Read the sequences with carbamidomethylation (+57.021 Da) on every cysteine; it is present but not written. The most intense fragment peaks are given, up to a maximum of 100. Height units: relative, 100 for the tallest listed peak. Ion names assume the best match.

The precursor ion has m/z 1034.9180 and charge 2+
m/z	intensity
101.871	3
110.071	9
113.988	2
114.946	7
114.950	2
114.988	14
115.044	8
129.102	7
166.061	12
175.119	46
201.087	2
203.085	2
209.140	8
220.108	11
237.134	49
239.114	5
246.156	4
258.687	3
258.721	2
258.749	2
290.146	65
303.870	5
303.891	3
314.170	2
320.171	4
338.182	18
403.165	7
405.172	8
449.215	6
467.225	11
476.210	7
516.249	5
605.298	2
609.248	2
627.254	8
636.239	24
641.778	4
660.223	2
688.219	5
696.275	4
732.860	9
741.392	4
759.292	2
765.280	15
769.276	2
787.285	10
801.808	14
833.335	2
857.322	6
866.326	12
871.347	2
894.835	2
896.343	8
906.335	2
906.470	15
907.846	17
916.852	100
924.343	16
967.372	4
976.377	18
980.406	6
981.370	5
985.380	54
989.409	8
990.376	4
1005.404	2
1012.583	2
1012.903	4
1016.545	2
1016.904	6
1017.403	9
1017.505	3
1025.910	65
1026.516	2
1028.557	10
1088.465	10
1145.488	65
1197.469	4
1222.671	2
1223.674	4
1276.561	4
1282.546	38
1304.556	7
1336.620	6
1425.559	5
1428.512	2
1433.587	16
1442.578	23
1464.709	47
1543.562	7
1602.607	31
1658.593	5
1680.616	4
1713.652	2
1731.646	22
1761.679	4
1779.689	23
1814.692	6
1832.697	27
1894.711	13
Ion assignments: 175.119 y_1, 290.146 y_2, 405.172 y_3, 476.210 y_4, 636.239 y_5, 765.280 y_6, 1088.465 y_9, 1145.488 y_10, 1282.546 y_11, 641.778 y_11++, 1442.578 y_12, 1602.607 y_13, 801.808 y_13++, 1731.646 y_14, 866.326 y_14++, 1832.697 y_15, 916.852 y_15++, 985.380 y_16++, 237.134 b_2, 338.182 b_3, 467.225 b_4, 627.254 b_5, 787.285 b_6, 924.343 b_7, 981.370 b_8, 1304.556 b_11, 1433.587 b_12, 1779.689 b_15, 1894.711 b_16, 1425.559 y_12-NH3, 1713.652 y_14-H2O, 857.322 y_14-H2O++, 1814.692 y_15-H2O, 907.846 y_15-H2O++, 976.377 y_16-H2O++, 320.171 b_3-H2O, 449.215 b_4-H2O, 609.248 b_5-H2O, 769.276 b_6-H2O, 906.335 b_7-H2O, 1761.679 b_15-H2O, 209.140 a_2, 759.292 a_6, 896.343 a_7, 1276.561 a_11, 1025.910 prec-H2O++, 239.114 internal-HT, 403.165 internal-LEC, 516.249 internal-LLEC, 110.071 imm(H)
Interpretation: VHTECCHGD(-18.01)LLECADDR
Confidence: probable, 85%
Modifications: dehydration on D9 | Precursor mass error: +0.8 ppm | Share of listed intensity explained: 77% | Bond coverage: 14 of 16 | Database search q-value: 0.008 | Protein: Albumin (ALB, P02768) | Protein positions: 265-281 | Protein's organism: Homo sapiens | Order not shown by the fragments: D9-L11

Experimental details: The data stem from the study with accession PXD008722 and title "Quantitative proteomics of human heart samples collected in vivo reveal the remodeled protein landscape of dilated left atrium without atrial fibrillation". The sample analysed here came from Homo sapiens. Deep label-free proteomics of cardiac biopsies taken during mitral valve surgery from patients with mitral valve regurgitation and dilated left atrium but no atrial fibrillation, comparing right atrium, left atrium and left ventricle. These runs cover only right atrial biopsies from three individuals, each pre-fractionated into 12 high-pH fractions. Conditions of this sample: material: right atrium biopsy; clinical group: mitral valve regurgitation; fraction: 10. The digesting enzyme was trypsin. The mass spectrometer used was Q Exactive, with HCD as the fragmentation method.